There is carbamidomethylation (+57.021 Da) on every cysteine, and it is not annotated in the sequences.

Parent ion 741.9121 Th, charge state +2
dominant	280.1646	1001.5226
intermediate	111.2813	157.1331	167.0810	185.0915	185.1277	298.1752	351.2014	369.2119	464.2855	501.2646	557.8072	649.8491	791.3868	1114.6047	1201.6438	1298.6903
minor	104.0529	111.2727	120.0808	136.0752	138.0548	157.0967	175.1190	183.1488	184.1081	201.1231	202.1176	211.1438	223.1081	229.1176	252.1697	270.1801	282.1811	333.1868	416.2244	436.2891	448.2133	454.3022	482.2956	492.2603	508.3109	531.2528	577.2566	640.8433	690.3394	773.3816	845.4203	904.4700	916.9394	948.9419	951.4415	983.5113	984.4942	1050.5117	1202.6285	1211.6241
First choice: ALPSLPLTLEDASR
Est. probability: 0.99
Close rivals: none close
Chemical formula: C65H111N17O22 | Theoretical neutral mass: 1481.8090 Da | Precursor error: +0.5 ppm | Bonds covered: 11 of 13 | Precursor neutral mass: 1481.810 Da | Residues whose order the peaks leave open: A1-L2, A12-S13
Peak annotations:
- 157.0967: internal PS-CO
- 157.1331: a2
- 167.0810: internal PS-H2O
- 175.1190: y1
- 183.1488: internal LP-CO
- 185.0915: internal PS
- 185.1277: b2
- 201.1231: internal SL
- 211.1438: internal LP
- 280.1646: internal LPS-H2O
- 282.1811: b3
- 298.1752: internal LPS
- 333.1868: y3
- 351.2014: b4-H2O
- 369.2119: b4
- 448.2133: y4
- 454.3022: a5
- 464.2855: b5-H2O
- 482.2956: b5
- 492.2603: y9-H2O^2+
- 501.2646: y9^2+
- 508.3109: internal PSLPL
- 557.8072: y10^2+
- 577.2566: y5
- 640.8433: y12-H2O^2+
- 649.8491: y12^2+
- 690.3394: y6
- 773.3816: y7-H2O
- 791.3868: y7
- 904.4700: y8
- 983.5113: y9-H2O
- 984.4942: y9-NH3
- 1001.5226: y9
- 1114.6047: y10
- 1201.6438: y11
- 1298.6903: y12

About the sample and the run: Source species: Marchantia polymorpha. Thalli with rhizoids ground, urea/DTT extraction, chloroform-methanol precipitation, trypsin digest; pooled library SCX StageTip fractionation; EASY-nLC 1200 C18 nanoLC, Q Exactive Plus, data-dependent Top15 HCD. Sample conditions: run type: fraction series; material: thallus with rhizoids; pooled conditions: Tak-1, Tak-2, Mpfer-1, Mpmri-1; extract: strong cation exchange fractionation; fraction: SCX fraction 5. Digested with trypsin. Instrument used: Q Exactive Plus. Fragmentation used: HCD.